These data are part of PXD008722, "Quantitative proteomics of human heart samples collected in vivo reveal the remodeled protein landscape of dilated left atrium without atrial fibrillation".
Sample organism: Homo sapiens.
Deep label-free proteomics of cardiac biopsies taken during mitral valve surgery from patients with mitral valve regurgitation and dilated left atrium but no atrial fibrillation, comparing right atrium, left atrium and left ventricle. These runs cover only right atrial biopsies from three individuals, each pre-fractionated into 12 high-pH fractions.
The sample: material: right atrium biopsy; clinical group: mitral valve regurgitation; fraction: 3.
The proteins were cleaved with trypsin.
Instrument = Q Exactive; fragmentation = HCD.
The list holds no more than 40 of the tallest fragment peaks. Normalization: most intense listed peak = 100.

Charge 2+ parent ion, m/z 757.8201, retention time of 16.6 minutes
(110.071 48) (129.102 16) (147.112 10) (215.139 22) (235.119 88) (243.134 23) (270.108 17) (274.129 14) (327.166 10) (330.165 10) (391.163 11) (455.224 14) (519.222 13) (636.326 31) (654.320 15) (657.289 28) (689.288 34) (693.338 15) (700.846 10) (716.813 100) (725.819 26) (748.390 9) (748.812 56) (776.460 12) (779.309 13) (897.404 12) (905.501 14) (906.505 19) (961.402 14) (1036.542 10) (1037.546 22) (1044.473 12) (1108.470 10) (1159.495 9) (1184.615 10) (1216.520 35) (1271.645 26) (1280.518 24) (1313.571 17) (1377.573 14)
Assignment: HPGDFGADAQGAM[Oxidation]N[Ammonia-loss]K 0.75
Measured neutral mass: 1513.626 Da
Identified fragments:
- 235.12: b2
- 748.81: prec-H2O^2+
- 110.07: H immonium
- 1216.52: y13-CH4SO
- 689.29: y14^2+
- 657.29: y14-CH4SO^2+
- 725.82: prec-CH4SO^2+
- 1280.52: y13
- 1313.57: y14-CH4SO
- 270.11: int(PGD)
- 129.10: y1-H2O
- 654.32: y7-CH4SO
- 455.22: y5-CH4SO
- 1377.57: y14
- 274.13: b3-H2O
- 961.40: y10
- 779.31: b8-H2O
- 519.22: y5
- 1044.47: y11-CH4SO
- 897.40: y10-CH4SO
- 391.16: y3
- 147.11: y1
- 1108.47: y11
- 327.17: y3-CH4SO
- 1159.50: y12-CH4SO